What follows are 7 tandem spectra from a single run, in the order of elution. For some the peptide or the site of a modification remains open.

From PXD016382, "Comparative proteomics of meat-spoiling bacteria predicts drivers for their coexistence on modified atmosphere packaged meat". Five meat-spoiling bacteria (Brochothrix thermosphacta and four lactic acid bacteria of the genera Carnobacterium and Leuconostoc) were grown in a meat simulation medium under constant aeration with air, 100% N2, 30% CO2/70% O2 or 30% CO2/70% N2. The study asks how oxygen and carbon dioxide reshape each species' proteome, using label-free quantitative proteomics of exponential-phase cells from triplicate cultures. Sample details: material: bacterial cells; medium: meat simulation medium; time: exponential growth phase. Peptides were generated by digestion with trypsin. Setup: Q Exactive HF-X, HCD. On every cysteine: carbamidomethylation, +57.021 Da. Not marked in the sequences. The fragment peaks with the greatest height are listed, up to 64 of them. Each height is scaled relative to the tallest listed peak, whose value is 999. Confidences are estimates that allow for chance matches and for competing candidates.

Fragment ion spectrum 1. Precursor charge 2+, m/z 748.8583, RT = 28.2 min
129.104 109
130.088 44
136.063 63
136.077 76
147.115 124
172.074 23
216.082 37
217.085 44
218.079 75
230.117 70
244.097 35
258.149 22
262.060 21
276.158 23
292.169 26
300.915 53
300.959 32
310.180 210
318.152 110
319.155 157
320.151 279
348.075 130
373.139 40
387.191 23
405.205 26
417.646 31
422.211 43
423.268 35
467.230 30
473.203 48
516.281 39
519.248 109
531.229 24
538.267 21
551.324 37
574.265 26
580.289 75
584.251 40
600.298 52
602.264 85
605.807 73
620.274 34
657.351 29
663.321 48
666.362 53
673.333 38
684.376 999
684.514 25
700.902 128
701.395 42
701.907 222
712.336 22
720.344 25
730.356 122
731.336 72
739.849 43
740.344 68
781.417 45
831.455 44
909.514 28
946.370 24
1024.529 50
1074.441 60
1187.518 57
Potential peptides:
#1 GNN[+0.9840]GEDKTEGAIYK (99%)
Peak identities: y1-H2O at 129.104 | y1-NH3 at 130.088 | immonium Y at 136.077 | y1 at 147.115 | b2 at 172.074 | y2-H2O at 292.169 | y2 at 310.180 | y3 at 423.268 | y5 at 551.324 | y11++ at 605.807 | y12++ at 663.321 | y13++ at 720.344 | precursor-H2O++ at 739.849 | precursor-NH3++ at 740.344 | y7 at 781.417 | y8 at 909.514 | b9 at 946.370 | y9 at 1024.529 | b11 at 1074.441 | b12 at 1187.518

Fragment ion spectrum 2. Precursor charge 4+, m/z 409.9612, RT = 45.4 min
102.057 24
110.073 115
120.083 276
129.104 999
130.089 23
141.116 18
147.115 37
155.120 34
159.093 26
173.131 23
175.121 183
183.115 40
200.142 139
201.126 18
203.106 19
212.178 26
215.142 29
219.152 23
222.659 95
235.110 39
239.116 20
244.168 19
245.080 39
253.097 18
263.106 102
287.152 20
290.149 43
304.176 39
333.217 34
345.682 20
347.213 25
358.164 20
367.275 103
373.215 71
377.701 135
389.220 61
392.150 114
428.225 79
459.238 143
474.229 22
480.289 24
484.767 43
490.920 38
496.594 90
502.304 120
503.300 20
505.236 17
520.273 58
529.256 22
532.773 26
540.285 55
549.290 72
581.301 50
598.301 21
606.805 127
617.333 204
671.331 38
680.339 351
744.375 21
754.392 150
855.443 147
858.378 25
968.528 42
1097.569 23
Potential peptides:
#1 TEKDPFGDWDIRR picked at isotope +2 (95%)
Peak identities: immonium E at 102.057 | immonium F at 120.083 | immonium W at 159.093 | y1 at 175.121 | a2 at 203.106 | y3++ at 222.659 | y5++ at 373.215 | y7++ at 459.238 | b4 at 474.229 | y8++ at 532.773 | y9++ at 581.301

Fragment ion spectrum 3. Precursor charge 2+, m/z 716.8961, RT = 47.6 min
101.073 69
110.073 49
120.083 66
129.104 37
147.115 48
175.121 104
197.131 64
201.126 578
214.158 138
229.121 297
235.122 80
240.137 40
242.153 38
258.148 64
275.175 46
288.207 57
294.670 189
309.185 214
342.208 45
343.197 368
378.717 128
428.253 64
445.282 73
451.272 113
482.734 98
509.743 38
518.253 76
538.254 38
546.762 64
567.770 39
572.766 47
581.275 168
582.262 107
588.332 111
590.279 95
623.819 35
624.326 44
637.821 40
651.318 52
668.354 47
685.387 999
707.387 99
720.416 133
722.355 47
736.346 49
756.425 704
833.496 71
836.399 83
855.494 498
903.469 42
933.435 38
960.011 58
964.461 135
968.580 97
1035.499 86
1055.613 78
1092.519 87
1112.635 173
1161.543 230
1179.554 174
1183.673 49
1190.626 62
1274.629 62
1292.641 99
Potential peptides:
#1 QIDNQIFQGIQK picked at isotope +1 (85%)
#2 other (15%)
Peak identities: a1 at 101.073 | immonium F at 120.083 | y1-H2O at 129.104 | y1 at 147.115 | a2 at 214.158 | b2 at 242.153 | y2-NH3 at 258.148 | y2 at 275.175 | y4-NH3 at 428.253 | y4 at 445.282 | b5-H2O at 581.275 | b5-NH3 at 582.262 | precursor-H2O++ at 707.387 | y6 at 720.416 | y7 at 833.496 | y10 at 1190.626

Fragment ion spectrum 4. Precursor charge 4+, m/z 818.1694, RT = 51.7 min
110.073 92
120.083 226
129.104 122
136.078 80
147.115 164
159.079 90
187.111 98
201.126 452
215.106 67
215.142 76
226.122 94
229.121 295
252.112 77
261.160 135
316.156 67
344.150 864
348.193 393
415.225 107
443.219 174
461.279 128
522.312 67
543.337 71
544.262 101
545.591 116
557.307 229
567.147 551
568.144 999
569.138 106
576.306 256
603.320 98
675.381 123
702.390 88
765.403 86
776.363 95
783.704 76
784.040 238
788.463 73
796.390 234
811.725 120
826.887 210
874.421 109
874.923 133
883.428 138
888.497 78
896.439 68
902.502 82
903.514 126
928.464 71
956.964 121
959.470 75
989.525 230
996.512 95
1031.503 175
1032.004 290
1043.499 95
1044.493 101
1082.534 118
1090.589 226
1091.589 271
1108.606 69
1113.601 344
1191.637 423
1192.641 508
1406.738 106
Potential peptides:
#1 NHFGGVVHDQSSTGQTLFIEPQSVVDLNNK picked at isotope +2 (90%)
Peak identities: immonium H at 110.073 | immonium F at 120.083 | y1-H2O at 129.104 | y1 at 147.115 | b2 at 252.112 | y2 at 261.160 | y10++ at 557.307 | y5 at 603.320 | y6 at 702.390 | b15++ at 776.363 | b16++ at 826.887 | b17-H2O++ at 874.421 | b17-NH3++ at 874.923 | b17++ at 883.428 | y8 at 888.497 | b18++ at 956.964 | y10 at 1113.601 | y26++ at 1406.738

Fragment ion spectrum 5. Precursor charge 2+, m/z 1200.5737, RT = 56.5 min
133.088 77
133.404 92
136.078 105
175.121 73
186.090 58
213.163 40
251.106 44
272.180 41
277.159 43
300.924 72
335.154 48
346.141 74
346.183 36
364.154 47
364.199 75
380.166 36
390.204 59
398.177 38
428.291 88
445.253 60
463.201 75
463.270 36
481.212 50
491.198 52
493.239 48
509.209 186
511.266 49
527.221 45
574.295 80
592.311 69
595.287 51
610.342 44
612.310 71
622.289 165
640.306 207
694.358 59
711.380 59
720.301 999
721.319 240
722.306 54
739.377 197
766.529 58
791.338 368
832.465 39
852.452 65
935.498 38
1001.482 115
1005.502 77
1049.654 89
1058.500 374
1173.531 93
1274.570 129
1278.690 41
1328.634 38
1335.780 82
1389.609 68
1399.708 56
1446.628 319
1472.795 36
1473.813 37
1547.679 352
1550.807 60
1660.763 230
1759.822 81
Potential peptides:
#1 EFSYLVITGDTDGPIAPCGACR picked at isotope +1 (99%)
Peak identities: immonium Y at 136.078 | y1 at 175.121 | internal LV at 213.163 | internal SY at 251.106 | internal YL at 277.159 | y2 at 335.154 | b3-H2O at 346.141 | b3 at 364.154 | internal FSY-H2O at 380.166 | internal FSY at 398.177 | b4-H2O at 509.209 | b4 at 527.221 | a5 at 612.310 | b5-H2O at 622.289 | b5 at 640.306 | a6 at 711.380 | y6 at 720.301 | b6 at 739.377 | y7 at 791.338 | b8-H2O at 935.498 | y9 at 1001.482 | y10 at 1058.500 | y11 at 1173.531 | y12 at 1274.570 | y13 at 1389.609 | y14 at 1446.628 | y15 at 1547.679 | y16 at 1660.763 | y17 at 1759.822

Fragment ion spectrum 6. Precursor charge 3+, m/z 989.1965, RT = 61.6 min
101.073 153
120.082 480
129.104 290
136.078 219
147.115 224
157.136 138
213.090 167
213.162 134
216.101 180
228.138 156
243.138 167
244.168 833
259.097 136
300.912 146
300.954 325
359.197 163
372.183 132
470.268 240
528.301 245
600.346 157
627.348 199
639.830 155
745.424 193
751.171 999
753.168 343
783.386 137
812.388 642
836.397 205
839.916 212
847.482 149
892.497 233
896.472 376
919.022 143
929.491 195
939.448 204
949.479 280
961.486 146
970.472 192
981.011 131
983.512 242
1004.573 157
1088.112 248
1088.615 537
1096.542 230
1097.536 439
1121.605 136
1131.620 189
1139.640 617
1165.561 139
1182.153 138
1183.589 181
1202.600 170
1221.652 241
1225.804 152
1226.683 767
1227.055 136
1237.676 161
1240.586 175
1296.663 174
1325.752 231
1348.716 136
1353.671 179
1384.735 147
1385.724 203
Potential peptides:
#1 KQTESDFLFSIGASQVSPLSEIQLDPK picked at isotope +1 (90%)
Peak identities: immonium Q at 101.073 | immonium F at 120.082 | y1-H2O at 129.104 | y1 at 147.115 | internal GAS at 216.101 | y2 at 244.168 | y3 at 359.197 | internal IQLD at 470.268 | y5 at 600.346 | b11-H2O++ at 639.830 | b7 at 836.397 | y8 at 929.491 | b8 at 949.479 | b9 at 1096.542 | b9 isotope at 1097.536 | y10 at 1139.640 | b10-H2O at 1165.561 | b10 at 1183.589 | y11 at 1226.683 | b11 at 1296.663 | y12 at 1325.752 | b12 at 1353.671

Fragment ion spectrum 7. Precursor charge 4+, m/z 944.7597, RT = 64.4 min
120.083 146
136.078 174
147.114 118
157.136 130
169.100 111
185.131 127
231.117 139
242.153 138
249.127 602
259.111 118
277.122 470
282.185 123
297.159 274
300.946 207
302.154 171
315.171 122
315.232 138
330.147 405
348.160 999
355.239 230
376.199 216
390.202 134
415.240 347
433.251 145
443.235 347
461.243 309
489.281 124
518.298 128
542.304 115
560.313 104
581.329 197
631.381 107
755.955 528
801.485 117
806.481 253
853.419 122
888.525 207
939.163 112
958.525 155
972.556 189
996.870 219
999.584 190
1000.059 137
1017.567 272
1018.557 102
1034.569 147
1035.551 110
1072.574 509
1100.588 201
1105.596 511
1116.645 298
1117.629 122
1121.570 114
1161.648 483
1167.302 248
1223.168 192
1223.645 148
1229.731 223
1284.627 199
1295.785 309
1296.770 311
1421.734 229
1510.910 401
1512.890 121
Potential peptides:
#1 EFAIVNLDTLN[+0.9840]RFEDGTEVTPALLVESGIIKNEK (40%)
#2 EFAIVN[+0.9840]LDTLNRFEDGTEVTPALLVESGIIKNEK (35%)
#3 EFAIVNLDTLNRFEDGTEVTPALLVESGIIKNEK picked at isotope +1 (15%)
Either deamidation, or the instrument picked a heavier isotope.
Peak identities for the first candidate: immonium F at 120.083 | y1 at 147.114 | internal AI-CO at 157.136 | internal PA at 169.100 | internal AI at 185.131 | a2 at 249.127 | b2-H2O at 259.111 | b2 at 277.122 | internal PAL at 282.185 | b3-H2O at 330.147 | b3 at 348.160 | y3 at 390.202 | a4 at 433.251 | b4-H2O at 443.235 | b4 at 461.243 | y4 at 518.298 | b5-H2O at 542.304 | b5 at 560.313 | y5 at 631.381 | y14++ at 755.955 | y7 at 801.485 | y15++ at 806.481 | y8 at 888.525 | y19++ at 999.584 | y9 at 1017.567 | y10 at 1116.645 | y32+++ at 1167.302 | y11 at 1229.731 | y14 at 1510.910